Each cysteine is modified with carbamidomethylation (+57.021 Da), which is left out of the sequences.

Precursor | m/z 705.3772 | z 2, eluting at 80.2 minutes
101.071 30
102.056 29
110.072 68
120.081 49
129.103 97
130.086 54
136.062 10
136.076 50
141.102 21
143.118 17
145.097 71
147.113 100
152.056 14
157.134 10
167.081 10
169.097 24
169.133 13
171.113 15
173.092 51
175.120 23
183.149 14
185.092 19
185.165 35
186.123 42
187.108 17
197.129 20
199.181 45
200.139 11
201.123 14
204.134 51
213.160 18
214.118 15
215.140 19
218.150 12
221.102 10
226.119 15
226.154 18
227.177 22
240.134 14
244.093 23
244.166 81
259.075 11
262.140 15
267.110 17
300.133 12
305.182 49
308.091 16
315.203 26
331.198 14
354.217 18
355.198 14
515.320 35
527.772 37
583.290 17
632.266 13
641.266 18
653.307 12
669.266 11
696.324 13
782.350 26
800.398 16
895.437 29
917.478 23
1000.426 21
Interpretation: ILEHCELPLTGK - high, 99%
Chemical formula: C62H104N16O19S; Mass error: +1.0 ppm; Protein: Probable succinyl-CoA:3-ketoacid coenzyme A transferase, mitochondrial (C05C10.3, Q09450); Location: 450-461; Precursor neutral mass: 1408.740 Da; Order taken from the database: P8-L9
Fragment ions: 102.056: imm E | 110.072: imm H | 129.103: y1-H2O | 130.086: y1-NH3 | 147.113: y1 | 186.123: y2-H2O | 187.108: y2-NH3 | 199.181: a2 | 204.134: y2 | 227.177: b2 | 305.182: y3 | 515.320: y5 | 527.772: y9 2+ | 583.290: y10-H2O 2+ | 653.307: b5 | 782.350: b6 | 895.437: b7 | 917.478: y8

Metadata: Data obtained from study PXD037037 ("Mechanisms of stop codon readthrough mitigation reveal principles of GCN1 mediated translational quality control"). The study's record names Caenorhabditis elegans and Homo sapiens. Proteins were digested with trypsin. Instrument and fragmentation method: Q Exactive HF, HCD.